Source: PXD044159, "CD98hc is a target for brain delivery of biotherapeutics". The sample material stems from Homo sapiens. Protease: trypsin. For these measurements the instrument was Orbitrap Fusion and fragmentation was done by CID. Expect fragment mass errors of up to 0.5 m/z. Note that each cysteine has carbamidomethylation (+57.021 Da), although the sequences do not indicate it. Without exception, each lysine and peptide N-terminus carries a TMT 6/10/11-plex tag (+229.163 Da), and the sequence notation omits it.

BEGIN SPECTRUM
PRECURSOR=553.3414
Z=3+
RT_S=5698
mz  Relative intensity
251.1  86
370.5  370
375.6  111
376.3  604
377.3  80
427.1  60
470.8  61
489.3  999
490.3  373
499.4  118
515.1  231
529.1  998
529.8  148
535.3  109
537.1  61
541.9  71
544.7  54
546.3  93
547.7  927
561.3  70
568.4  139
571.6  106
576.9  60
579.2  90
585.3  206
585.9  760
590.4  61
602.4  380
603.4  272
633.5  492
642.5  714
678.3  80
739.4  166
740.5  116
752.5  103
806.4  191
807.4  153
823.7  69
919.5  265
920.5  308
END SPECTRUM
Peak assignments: 376.3: y1; 489.3: y2; 602.4: y3; 739.4: y4; 370.5: y4^2; 427.1: y5^2; 579.2: b3; 678.3: b4; 806.4: b5; 919.5: b6; 529.1: b7^2; 585.3: b8^2; 561.3: b3-H2O; 547.7: prec-H2O^3; 377.3: y1 iso1; 490.3: y2 iso1
Top candidate: DYAVQIHILK (0.99)
PTMs: only the fixed ones | Calculated mass: 1656.9969 Da | Precursor mass error: +3.3 ppm | Explained intensity: 57% | Backbone bonds with an ion: 7 of 9 | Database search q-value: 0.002 | Protein: Netrin-1 (NTN1, O95631) | Position in protein: 494-503 | Organism: Homo sapiens | Observed mass: 1657.002 Da | Order not fixed by the main ion series: D1-A3